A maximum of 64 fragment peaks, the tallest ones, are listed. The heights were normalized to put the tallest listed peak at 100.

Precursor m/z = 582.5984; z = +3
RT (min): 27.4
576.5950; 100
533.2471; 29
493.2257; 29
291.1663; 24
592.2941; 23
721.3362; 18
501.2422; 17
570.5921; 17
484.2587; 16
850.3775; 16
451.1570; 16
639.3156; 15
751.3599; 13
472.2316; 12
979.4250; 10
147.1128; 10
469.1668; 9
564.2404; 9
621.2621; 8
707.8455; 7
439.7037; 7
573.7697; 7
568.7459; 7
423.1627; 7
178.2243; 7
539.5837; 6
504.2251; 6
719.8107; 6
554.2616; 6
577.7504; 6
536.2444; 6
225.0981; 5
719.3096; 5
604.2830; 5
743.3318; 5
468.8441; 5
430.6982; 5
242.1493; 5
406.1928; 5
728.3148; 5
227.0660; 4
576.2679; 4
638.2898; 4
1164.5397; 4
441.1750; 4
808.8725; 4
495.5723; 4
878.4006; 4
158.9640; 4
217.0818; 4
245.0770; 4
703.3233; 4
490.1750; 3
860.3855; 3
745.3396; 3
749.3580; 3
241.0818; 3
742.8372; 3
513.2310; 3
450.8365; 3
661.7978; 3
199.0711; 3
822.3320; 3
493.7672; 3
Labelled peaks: y1 at 147.11; a2 at 217.08; internal-SH at 225.10; b2-H2O at 227.07; b2 at 245.08; y3 at 291.17; y4 at 406.19; b8-H2O++ at 439.70; a4 at 441.18; b4-H2O at 451.16; b4 at 469.17; y13+++ at 472.23; y5 at 493.23; y14+++ at 501.24; b9-H2O++ at 504.23; b9++ at 513.23; y15+++ at 539.58; y10++ at 554.26; b5-H2O at 564.24; b10-H2O++ at 568.75; y11-H2O++ at 573.77; p-H2O+++ at 576.60; b10++ at 577.75; y6 at 592.29; b6-H2O at 621.26; y12++ at 639.32; b12-H2O++ at 661.80; y7-H2O at 703.32; y13++ at 707.85; b13-H2O++ at 719.31; b13-H2O++ 13C at 719.81; y7 at 721.34; b13++ at 728.31; b7-H2O at 749.36; y14++ at 751.36; y15++ at 808.87; y8 at 850.38; b8-H2O at 878.40; y9 at 979.43; y11 at 1164.54
Candidate sequences:
* EDSHIGKEEEVSDGSK (99%)
Theoretical neutral mass: 1744.7752 Da | Matched intensity: 75% | Bond coverage: 14 of 15 | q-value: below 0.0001 | Stretches of unproven order: G14-S15

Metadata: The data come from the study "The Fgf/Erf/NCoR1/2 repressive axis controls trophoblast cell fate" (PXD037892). Source species: Mus musculus. Sample details: strain: TSGFP trophoblast stem cell line; material: trophoblast stem cells; genotype: Tbl1x-3xFlag overexpression; treatment: PD0325901; dose: 3 µM; extract: anti-FLAG co-immunoprecipitation of nuclear extract, on-bead digest; method: Orbitrap Fusion Lumos. The digestion used trypsin. Ion dissociation was performed by HCD.